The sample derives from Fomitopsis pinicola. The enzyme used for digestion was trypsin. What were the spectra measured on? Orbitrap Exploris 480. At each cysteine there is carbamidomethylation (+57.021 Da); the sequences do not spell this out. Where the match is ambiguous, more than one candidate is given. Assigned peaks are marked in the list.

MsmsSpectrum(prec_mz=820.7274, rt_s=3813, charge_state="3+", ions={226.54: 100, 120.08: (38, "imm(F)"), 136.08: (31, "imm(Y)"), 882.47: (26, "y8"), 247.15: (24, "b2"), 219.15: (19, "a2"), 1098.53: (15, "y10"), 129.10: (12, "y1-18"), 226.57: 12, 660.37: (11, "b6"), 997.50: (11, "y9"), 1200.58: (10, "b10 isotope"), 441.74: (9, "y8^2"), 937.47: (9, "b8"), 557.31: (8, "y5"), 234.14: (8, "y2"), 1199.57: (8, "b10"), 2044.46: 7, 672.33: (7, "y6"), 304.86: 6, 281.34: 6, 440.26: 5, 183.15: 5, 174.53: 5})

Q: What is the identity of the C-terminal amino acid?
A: K = lysine.

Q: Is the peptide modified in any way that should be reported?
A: No modification to report.

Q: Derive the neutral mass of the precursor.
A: 2459.160 Da [(m/z − 1.00728) × 3].

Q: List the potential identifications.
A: FVVKDAYNFDYTDPIDHSVSK
Assignment confidence: 0.99

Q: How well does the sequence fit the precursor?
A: The m/z calculates to 820.7288, so the error is -1.7 ppm.